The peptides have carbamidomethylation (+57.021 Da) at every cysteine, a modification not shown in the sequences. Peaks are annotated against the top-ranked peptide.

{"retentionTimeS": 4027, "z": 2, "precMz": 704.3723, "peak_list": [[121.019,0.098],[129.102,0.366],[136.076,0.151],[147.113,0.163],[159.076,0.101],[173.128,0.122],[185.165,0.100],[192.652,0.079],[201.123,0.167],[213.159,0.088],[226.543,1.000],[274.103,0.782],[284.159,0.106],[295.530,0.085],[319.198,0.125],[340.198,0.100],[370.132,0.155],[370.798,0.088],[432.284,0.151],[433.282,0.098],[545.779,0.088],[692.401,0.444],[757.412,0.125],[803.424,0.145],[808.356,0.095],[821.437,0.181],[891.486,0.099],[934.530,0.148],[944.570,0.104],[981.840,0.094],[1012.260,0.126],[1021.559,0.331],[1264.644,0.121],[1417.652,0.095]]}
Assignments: 147.11 -> y1, 319.20 -> y3, 432.28 -> y4, 692.40 -> y6, 821.44 -> y7, 934.53 -> y8, 1021.56 -> y9, 159.08 -> b2, 274.10 -> b3, 129.10 -> y1-H2O, 803.42 -> y7-H2O, 173.13 -> LS-CO internal, 201.12 -> LS internal, 136.08 -> imm Y
Proposed sequence: TGDLSLEPYIATK
P(correct): 0.99
Not ruled out: nothing close
Monoisotopic mass: 1406.7293 Da | Precursor error: +0.5 ppm | Backbone bonds with an ion: 9 of 12 | Precursor neutral mass: 1406.730 Da | Order not shown by the fragments: T1-G2, P8-Y9, A11-T12

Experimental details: Protease for the digest: trypsin. Source instrument: Orbitrap Exploris 480.